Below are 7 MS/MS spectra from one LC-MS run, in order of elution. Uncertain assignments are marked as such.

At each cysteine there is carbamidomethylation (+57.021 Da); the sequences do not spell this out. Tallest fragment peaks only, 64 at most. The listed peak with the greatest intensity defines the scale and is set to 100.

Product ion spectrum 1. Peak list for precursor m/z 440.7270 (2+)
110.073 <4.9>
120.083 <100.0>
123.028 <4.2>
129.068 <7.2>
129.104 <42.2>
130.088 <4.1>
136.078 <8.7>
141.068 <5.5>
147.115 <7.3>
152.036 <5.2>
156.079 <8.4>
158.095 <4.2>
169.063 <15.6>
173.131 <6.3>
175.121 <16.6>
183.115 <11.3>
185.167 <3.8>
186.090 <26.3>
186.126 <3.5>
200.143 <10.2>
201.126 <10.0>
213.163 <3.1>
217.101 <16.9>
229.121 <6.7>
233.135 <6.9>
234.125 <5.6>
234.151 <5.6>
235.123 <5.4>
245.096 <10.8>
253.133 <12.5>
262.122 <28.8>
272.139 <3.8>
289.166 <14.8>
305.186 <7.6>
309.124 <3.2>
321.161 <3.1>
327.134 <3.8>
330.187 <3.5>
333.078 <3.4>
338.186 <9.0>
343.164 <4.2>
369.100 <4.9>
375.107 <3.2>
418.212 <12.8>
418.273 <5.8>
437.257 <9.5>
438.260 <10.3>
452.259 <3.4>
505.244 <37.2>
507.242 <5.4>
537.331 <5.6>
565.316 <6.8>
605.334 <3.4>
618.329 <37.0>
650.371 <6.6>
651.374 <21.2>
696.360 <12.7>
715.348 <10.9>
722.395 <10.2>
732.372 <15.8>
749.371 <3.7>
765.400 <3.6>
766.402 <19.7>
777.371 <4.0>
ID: FNLSENR picked at isotope +1
Probability correct: 99%
Lower-ranked matches: nothing close
Calculated mass: 878.4246 Da
Explained intensity: 45%
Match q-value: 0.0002
Taxon: Carnobacterium maltaromaticum
Stretches of unproven order: none
Labelled peaks: {"175.121": "y1", "289.166": "y2", "418.212": "y3", "505.244": "y4", "618.329": "y5", "732.372": "y6", "262.122": "b2", "158.095": "y1-NH3", "272.139": "y2-NH3", "715.348": "y6-NH3", "245.096": "b2-NH3", "234.125": "a2", "173.131": "internal LS-CO", "183.115": "internal LS-H2O", "201.126": "internal LS", "120.083": "immonium F"}

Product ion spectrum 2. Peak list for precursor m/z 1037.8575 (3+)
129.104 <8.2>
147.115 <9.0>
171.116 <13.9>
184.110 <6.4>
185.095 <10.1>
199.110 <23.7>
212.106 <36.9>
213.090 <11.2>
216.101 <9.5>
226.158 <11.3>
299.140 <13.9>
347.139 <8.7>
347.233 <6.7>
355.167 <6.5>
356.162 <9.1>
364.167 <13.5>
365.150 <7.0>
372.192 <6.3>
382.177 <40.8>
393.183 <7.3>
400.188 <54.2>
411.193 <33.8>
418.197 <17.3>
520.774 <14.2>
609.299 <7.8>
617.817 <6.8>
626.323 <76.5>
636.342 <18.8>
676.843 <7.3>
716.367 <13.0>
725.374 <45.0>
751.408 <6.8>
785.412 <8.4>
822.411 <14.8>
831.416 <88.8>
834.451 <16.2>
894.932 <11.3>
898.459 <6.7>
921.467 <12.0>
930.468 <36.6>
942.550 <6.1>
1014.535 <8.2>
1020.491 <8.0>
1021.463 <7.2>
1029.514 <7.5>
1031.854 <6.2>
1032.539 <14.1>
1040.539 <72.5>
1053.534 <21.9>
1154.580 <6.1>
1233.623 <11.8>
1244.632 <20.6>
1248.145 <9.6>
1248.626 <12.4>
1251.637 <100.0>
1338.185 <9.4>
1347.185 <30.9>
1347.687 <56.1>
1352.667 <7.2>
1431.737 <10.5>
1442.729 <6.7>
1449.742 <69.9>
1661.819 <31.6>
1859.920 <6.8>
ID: GGTTTPTPKPDPTPTPDPTPNPGTSSTYTVK picked at isotope +1
Probability correct: 90%
Lower-ranked matches: nothing close
Calculated mass: 3109.5092 Da
Explained intensity: 81%
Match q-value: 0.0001
Taxon: Carnobacterium maltaromaticum
Stretches of unproven order: G1-T3, P6-T7, P8-D11, P12-T13, P14-T15, P16-D17, P22-T24, S25-Y28, T29-V30
Labelled peaks: {"147.115": "y1", "347.233": "y3", "785.412": "y7", "1040.539": "y10", "520.774": "y10²⁺", "1154.580": "y11", "676.843": "y13²⁺", "1029.514": "y20²⁺", "1248.145": "y24²⁺", "1347.185": "y26²⁺", "216.101": "b3", "418.197": "b5", "1053.534": "b11", "1251.637": "b13", "626.323": "b13²⁺", "1449.742": "b15", "725.374": "b15²⁺", "1661.819": "b17", "831.416": "b17²⁺", "1859.920": "b19", "930.468": "b19²⁺", "129.104": "y1-H2O", "1338.185": "y26-H2O²⁺", "299.140": "b4-H2O", "400.188": "b5-H2O", "1233.623": "b13-H2O", "1431.737": "b15-H2O", "716.367": "b15-H2O²⁺", "822.411": "b17-H2O²⁺", "1031.854": "prec-NH3³⁺", "171.116": "internal TP-CO", "184.110": "internal PN-CO", "185.095": "internal PD-CO", "199.110": "internal TP", "212.106": "internal PN", "213.090": "internal PD", "226.158": "internal PK", "411.193": "internal PDPT", "609.299": "internal PDPTPT", "636.342": "internal PTPKPD", "1347.687": "y26²⁺ iso1"}

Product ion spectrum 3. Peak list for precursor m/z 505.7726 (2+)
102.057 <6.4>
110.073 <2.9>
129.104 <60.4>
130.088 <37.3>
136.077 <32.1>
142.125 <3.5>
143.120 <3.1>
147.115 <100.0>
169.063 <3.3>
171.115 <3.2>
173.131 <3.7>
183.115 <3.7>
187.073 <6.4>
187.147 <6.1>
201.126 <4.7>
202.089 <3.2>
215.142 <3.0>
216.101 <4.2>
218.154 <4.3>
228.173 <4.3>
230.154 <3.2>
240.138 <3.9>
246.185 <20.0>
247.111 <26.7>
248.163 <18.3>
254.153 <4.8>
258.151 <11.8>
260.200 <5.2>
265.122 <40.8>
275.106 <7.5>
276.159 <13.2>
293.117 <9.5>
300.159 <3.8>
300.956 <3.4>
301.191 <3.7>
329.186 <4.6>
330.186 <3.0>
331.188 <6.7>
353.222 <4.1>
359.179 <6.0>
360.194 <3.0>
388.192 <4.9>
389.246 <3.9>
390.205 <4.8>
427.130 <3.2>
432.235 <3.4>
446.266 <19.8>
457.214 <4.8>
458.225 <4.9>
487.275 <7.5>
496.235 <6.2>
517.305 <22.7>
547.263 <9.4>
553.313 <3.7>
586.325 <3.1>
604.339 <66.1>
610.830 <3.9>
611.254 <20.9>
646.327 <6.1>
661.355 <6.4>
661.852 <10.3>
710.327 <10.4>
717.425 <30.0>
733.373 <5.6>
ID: EYLSAGLEK picked at isotope +1
Probability correct: 99%
Lower-ranked matches: nothing close
Calculated mass: 1008.5128 Da
Explained intensity: 66%
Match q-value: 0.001
Taxon: Carnobacterium maltaromaticum
Stretches of unproven order: E1-Y2
Labelled peaks: {"147.115": "y1", "276.159": "y2", "389.246": "y3", "446.266": "y4", "517.305": "y5", "604.339": "y6", "717.425": "y7", "293.117": "b2", "129.104": "y1-H2O", "130.088": "y1-NH3", "258.151": "y2-H2O", "586.325": "y6-H2O", "432.235": "y8-NH3²⁺", "275.106": "b2-H2O", "388.192": "b3-H2O", "102.057": "a1", "265.122": "a2", "143.120": "internal GL-CO", "171.115": "internal GL", "173.131": "internal LS-CO", "183.115": "internal LS-H2O", "201.126": "internal LS", "216.101": "internal SAG", "300.159": "internal GLE", "329.186": "internal LSAG", "136.077": "immonium Y"}

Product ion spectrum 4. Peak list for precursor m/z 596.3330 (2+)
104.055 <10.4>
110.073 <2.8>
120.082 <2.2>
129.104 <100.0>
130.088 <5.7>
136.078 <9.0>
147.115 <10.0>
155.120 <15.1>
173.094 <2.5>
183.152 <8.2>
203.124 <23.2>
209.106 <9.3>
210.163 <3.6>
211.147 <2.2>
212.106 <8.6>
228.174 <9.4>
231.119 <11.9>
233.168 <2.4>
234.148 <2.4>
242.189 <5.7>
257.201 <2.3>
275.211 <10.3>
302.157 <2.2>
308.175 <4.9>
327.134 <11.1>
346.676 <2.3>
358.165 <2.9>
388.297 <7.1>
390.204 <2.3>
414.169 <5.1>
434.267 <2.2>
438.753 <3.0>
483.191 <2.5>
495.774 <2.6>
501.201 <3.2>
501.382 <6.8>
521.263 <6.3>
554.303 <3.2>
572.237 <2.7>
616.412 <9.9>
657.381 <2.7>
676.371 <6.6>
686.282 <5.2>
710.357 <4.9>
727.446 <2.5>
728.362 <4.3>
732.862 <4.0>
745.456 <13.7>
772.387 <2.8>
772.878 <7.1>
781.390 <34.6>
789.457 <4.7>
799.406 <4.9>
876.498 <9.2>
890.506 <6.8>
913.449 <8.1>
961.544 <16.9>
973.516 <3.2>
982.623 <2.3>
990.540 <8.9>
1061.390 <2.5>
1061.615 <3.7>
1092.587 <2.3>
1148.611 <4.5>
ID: VMATLNQSLSK
Probability correct: 99%
Lower-ranked matches: nothing close
Calculated mass: 1190.6329 Da
Explained intensity: 41%
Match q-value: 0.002
Taxon: Carnobacterium maltaromaticum
Stretches of unproven order: N6-Q7, S8-L9
Labelled peaks: {"147.115": "y1", "234.148": "y2", "434.267": "y4", "676.371": "y6", "789.457": "y7", "890.506": "y8", "961.544": "y9", "1092.587": "y10", "231.119": "b2", "302.157": "b3", "129.104": "y1-H2O", "130.088": "y1-NH3", "203.124": "a2", "104.055": "immonium M"}

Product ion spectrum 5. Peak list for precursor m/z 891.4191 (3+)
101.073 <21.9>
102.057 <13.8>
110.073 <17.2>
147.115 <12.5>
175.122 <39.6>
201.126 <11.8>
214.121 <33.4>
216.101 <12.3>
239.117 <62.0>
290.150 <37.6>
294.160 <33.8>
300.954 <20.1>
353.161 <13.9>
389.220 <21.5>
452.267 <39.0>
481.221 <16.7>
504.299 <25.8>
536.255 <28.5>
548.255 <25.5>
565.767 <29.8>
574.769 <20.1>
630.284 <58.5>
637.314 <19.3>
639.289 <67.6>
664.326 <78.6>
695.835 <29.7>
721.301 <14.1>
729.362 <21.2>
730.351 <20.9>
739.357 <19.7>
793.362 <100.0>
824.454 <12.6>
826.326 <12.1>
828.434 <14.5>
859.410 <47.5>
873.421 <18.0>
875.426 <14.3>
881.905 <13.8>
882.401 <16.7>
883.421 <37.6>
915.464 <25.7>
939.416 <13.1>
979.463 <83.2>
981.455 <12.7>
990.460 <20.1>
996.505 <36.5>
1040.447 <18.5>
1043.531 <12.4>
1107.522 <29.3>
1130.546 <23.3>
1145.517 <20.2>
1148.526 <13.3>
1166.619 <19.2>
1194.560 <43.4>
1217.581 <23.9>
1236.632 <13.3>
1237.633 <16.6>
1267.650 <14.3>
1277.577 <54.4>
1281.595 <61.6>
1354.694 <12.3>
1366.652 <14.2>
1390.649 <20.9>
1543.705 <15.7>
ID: VGHPICPNDGTEISSQSVEQM[Oxidation]VDR picked at isotope +1
Probability correct: 99%
Lower-ranked matches: nothing close
Calculated mass: 2670.2014 Da
Explained intensity: 64%
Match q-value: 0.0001
Taxon: Carnobacterium maltaromaticum
Stretches of unproven order: V1-H3, P4-I5, P7-N8, G10-T11, S17-V18, E19-Q20
Labelled peaks: {"175.122": "y1", "290.150": "y2", "389.220": "y3", "536.255": "y4", "793.362": "y6", "979.463": "y8", "1107.522": "y9", "1194.560": "y10", "1281.595": "y11", "294.160": "b3", "504.299": "b5", "664.326": "b6", "875.426": "b8", "990.460": "b9", "1148.526": "b11", "574.769": "b11²⁺", "1277.577": "b12", "639.289": "b12²⁺", "1390.649": "b13", "695.835": "b13²⁺", "739.357": "b14²⁺", "729.362": "y6-CH4SO", "828.434": "y7-CH4SO", "915.464": "y8-CH4SO", "1043.531": "y9-CH4SO", "565.767": "b11-H2O²⁺", "630.284": "b12-H2O²⁺", "730.351": "b14-H2O²⁺", "881.905": "b17-NH3²⁺", "201.126": "internal IS", "216.101": "internal SQ", "101.073": "immonium Q", "102.057": "immonium E", "110.073": "immonium H", "882.401": "b17-NH3²⁺ iso1"}

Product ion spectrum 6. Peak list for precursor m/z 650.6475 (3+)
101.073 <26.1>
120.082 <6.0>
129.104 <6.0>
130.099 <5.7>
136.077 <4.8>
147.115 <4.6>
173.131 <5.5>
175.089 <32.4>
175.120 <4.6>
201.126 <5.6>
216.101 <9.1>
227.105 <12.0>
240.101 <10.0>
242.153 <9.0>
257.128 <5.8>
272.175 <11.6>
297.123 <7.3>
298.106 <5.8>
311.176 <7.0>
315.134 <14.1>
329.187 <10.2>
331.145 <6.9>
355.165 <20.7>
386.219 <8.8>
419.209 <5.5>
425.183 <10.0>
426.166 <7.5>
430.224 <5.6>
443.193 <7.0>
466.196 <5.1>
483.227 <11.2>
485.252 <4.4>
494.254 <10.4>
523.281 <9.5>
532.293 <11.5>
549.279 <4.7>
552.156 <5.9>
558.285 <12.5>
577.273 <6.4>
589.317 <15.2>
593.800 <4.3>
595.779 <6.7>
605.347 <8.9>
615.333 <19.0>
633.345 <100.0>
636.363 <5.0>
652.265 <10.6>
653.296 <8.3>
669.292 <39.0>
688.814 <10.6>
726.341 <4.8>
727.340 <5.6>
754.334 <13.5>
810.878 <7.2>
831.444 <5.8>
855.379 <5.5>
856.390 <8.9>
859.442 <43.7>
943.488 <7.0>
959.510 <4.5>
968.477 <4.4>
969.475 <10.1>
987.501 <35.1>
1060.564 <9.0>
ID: ISQLMADSCGSYLHNPR picked at isotope +1
Probability correct: 99%
Lower-ranked matches: nothing close
Calculated mass: 1947.8931 Da
Explained intensity: 20%
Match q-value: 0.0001
Taxon: Carnobacterium maltaromaticum
Stretches of unproven order: I1-S2, S8-C9, G10-Y12
Labelled peaks: {"175.120": "y1", "272.175": "y2", "386.219": "y3", "523.281": "y4", "636.363": "y5", "943.488": "y8", "595.779": "y10²⁺", "653.296": "y11²⁺", "688.814": "y12²⁺", "754.334": "y13²⁺", "810.878": "y14²⁺", "201.126": "b2", "329.187": "b3", "311.176": "b3-H2O", "173.131": "a2", "101.073": "immonium Q", "136.077": "immonium Y"}

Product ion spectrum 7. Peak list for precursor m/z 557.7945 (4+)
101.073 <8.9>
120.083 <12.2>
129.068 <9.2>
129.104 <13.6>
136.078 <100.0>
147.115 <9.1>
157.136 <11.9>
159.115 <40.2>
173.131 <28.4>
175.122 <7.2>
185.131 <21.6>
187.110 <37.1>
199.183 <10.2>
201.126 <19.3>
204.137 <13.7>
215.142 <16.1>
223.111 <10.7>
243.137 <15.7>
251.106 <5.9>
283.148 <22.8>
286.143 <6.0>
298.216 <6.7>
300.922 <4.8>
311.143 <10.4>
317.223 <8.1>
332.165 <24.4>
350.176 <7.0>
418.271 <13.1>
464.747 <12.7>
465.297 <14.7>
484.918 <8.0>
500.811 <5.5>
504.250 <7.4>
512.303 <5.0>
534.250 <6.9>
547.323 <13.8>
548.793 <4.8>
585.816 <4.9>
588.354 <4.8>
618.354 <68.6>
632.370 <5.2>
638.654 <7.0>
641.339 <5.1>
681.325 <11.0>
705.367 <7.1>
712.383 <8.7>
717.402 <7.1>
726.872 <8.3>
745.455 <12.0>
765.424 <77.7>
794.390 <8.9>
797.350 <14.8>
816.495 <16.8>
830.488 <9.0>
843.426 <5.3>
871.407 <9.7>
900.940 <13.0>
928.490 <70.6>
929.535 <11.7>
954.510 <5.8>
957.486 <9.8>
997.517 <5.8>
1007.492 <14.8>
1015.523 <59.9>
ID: LSIIDVEKGHQPLSYENER picked at isotope +1
Probability correct: 80%
Lower-ranked matches: nothing close
Labelled peaks: {"175.122": "y1", "797.350": "y6", "1007.492": "y8", "504.250": "y8²⁺", "843.426": "y14²⁺", "900.940": "y15²⁺", "957.486": "y16²⁺", "638.654": "y16³⁺", "705.367": "y18³⁺", "201.126": "b2", "173.131": "a2", "101.073": "immonium Q", "136.078": "immonium Y"}

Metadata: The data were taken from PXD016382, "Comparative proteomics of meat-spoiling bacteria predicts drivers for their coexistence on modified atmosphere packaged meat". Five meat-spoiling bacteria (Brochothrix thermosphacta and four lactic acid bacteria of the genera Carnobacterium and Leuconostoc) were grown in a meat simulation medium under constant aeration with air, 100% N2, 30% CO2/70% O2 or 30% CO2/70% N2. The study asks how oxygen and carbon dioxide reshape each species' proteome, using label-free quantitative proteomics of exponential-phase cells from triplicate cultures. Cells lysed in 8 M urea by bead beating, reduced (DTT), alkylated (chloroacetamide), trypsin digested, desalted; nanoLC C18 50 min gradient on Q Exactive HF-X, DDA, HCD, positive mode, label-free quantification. Conditions of this sample: material: bacterial cells; medium: meat simulation medium; time: exponential growth phase. The proteins had been digested by trypsin. These are HCD spectra acquired on Q Exactive HF-X.